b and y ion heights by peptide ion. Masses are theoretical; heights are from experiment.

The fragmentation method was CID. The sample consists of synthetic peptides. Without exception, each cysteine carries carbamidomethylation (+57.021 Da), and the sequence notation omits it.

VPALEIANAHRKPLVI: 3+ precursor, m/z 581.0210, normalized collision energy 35
197.128	27	b2
231.170	6	y2
268.166	20	b3
285.205	1	y5++
344.254	1	y3
363.255	3	y6++
381.250	21	b4
431.785	10	y7++
441.307	19	y4
467.303	14	y8++
508.780	4	b10++
510.292	49	b5
524.325	45	y9++
559.843	58	y10++
569.402	13	y5
586.830	3	b11++
616.385	111	y11++
623.376	10	b6
650.878	25	b12++
680.907	204	y12++
694.413	7	b7
699.404	2	b13++
725.503	12	y6
737.449	470	y13++
755.946	104	b14++
772.967	999	y14++
805.480	70	b15++
808.456	3	b8
821.494	448	y15++
862.562	6	y7
879.493	2	b9
933.599	5	y8
1016.552	1	b10
1047.642	2	y9
1118.679	1	y10
1231.763	1	y11

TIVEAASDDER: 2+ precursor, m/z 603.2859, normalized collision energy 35
175.119	7	y1
215.139	256	b2
304.162	110	y2
314.207	144	b3
346.646	2	y6++
382.164	1	y7++
419.188	58	y3
443.250	169	b4
446.686	4	y8++
496.220	710	y9++
514.287	260	b5
534.215	225	y4
552.762	18	y10++
585.324	360	b6
621.247	644	y5
672.356	108	b7
692.285	626	y6
763.322	490	y7
787.383	40	b8
892.364	541	y8
902.410	78	b9
991.433	999	y9
1031.453	29	b10
1104.517	1	y10

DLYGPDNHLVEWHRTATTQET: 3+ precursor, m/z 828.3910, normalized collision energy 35
249.108	5	y2
377.167	13	y3
392.182	34	b3
449.203	49	b4
454.228	3	y8++
456.696	6	b8++
478.214	15	y4
513.238	6	b9++
522.757	14	y9++
546.256	3	b5
562.772	9	b10++
579.262	20	y5
615.797	74	y10++
627.293	11	b11++
650.299	12	y6
661.283	37	b6
680.318	32	y11++
720.333	34	b12++
729.852	33	y12++
751.347	29	y7
775.326	42	b7
786.394	33	y13++
788.863	507	b13++
854.924	22	y14++
866.913	36	b14++
907.448	42	y8
911.945	99	y15++
912.385	99	b8
917.437	13	b15++
952.956	71	b16++
969.459	30	y16++
1017.985	543	y17++
1025.469	24	b9
1044.507	52	y9
1046.496	999	y18++
1054.003	70	b18++
1118.032	166	b19++
1124.537	21	b10
1128.027	549	y19++
1182.554	79	b20++
1184.569	10	y20++
1230.586	11	y10
1253.580	34	b11
1359.629	12	y11
1439.659	5	b12
1458.697	3	y12
1571.781	1	y13
1576.718	1	b13

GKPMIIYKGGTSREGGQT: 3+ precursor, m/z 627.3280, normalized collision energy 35
186.124	18	b2
248.124	1	y2
264.154	1	b5++
283.176	1	b3
305.146	1	y3
324.159	1	y6++
362.167	1	y4
402.228	1	b7++
414.217	3	b4
418.199	1	y8++
446.710	1	y9++
466.275	5	b8++
475.220	4	y10++
491.210	2	y5
523.297	2	b10++
527.301	8	b5
539.268	7	y11++
617.337	2	b12++
620.799	1	y12++
640.385	4	b6
647.311	2	y6
677.341	37	y13++
695.387	5	b13++
733.884	71	y14++
734.343	71	y7
759.909	5	b14++
788.419	27	b15++
799.404	26	y15++
803.448	9	b7
816.930	19	b16++
835.390	3	y8
847.930	999	y16++
880.959	26	b17++
892.412	10	y9
911.978	1	y17++
931.543	5	b8
949.433	22	y10
988.565	1	b9
1045.586	1	b10
1077.528	3	y11
1146.634	1	b11
1233.666	1	b12
1240.592	2	y12
1353.676	1	y13
1466.760	1	y14
1575.831	1	b15
1632.853	1	b16

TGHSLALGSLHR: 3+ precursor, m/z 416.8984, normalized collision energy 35
156.593	30	y2++
159.076	47	b2
175.119	199	y1
213.135	104	y3++
248.629	10	b5++
256.651	186	y4++
284.148	22	b6++
285.161	652	y5++
296.135	108	b3
312.178	472	y2
340.690	117	b7++
341.703	359	y6++
369.201	53	b8++
377.222	180	y7++
383.167	282	b4
412.717	3	b9++
425.262	268	y3
433.764	44	y8++
469.259	49	b10++
477.280	256	y9++
496.251	41	b5
512.294	301	y4
537.788	219	b11++
545.809	333	y10++
567.289	646	b6
569.315	999	y5
574.320	182	y11++
680.373	210	b7
682.399	99	y6
737.394	80	b8
753.437	28	y7
824.426	64	b9
866.521	5	y8
937.510	11	b10
953.553	1	y9

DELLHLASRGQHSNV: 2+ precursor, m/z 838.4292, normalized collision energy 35
245.077	19	b2
319.161	11	y3
358.161	100	b3
399.204	3	y7++
440.232	6	b8++
456.220	140	y4
471.245	40	b4
478.239	7	y9++
518.283	2	b9++
534.781	6	y10++
584.279	8	y5
603.310	298	y11++
608.304	296	b5
610.823	92	b11++
641.300	97	y6
659.852	132	y12++
679.352	442	b12++
716.394	197	y13++
721.388	552	b6
722.868	370	b13++
779.890	999	b14++
780.916	453	y14++
792.425	210	b7
797.401	121	y7
879.457	40	b8
884.433	286	y8
955.470	624	y9
1035.558	176	b9
1068.554	426	y10
1092.580	61	b10
1205.613	267	y11
1220.638	413	b11
1318.698	27	y12
1357.697	37	b12
1431.781	4	y13
1444.729	4	b13

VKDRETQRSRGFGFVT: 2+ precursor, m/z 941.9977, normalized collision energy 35
343.198	2	b3
366.202	4	y3
423.224	8	y4
499.299	107	b4
507.278	93	b8++
570.292	8	y5
627.314	45	y6
628.331	174	y11++
628.341	174	b5
628.845	174	b10++
657.355	21	b11++
729.389	48	b6
730.889	39	b12++
759.400	31	b13++
770.903	999	y13++
783.415	76	y7
828.416	87	y14++
857.448	55	b7
870.447	149	y8
882.469	337	b15++
892.464	189	y15++
1013.549	105	b8
1026.548	19	y9
1100.581	3	b9
1154.607	18	y10
1255.654	55	y11
1256.682	34	b10
1313.703	3	b11
1384.697	26	y12
1517.793	3	b13

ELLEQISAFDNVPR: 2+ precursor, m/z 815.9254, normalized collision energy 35
243.134	28	b2
272.172	271	y2
356.218	25	b3
371.240	105	y3
409.711	3	y7++
453.227	1	y8++
485.261	184	b4
485.283	184	y4
509.769	4	y9++
573.799	15	y10++
600.310	296	y5
613.319	89	b5
638.320	28	y11++
694.862	79	y12++
726.403	313	b6
747.378	438	y6
751.404	10	y13++
818.416	3	y7
884.472	107	b8
905.448	999	y8
1018.532	300	y9
1031.541	128	b9
1146.568	213	b10
1146.590	213	y10
1260.611	54	b11
1275.633	87	y11
1359.679	368	b12
1388.717	11	y12
1456.732	8	b13